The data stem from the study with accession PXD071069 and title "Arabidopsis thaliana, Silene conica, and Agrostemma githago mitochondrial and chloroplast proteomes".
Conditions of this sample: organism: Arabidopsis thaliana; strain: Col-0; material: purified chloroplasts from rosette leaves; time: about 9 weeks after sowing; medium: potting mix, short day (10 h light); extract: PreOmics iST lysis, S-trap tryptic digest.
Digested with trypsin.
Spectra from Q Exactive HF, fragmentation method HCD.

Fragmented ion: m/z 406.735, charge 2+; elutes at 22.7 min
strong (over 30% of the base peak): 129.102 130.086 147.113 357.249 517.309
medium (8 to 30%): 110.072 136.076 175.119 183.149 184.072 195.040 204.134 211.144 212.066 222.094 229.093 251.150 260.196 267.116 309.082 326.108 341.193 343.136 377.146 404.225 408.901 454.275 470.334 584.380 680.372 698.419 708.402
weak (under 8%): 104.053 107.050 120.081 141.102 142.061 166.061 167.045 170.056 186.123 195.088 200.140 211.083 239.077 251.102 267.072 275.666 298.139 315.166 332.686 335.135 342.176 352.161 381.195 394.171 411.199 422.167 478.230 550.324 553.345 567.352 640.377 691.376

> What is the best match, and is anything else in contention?
1. NNNIPIK, probability 0.99

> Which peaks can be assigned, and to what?
147.113 y1, 260.196 y2, 357.249 y3, 470.334 y4, 584.380 y5, 698.419 y6, 229.093 b2, 343.136 b3, 129.102 y1-H2O, 130.086 y1-NH3, 567.352 y5-NH3, 211.083 b2-H2O, 212.066 b2-NH3, 326.108 b3-NH3, 342.176 int. NNI
Apparently also in the isolation window: KGEYTSVIHGK [z=3] - 186.123 b2, 204.134 y2, 315.166 b3, 341.193 y3, 454.275 y4, 478.230 b4, 553.345 y5, 640.377 y6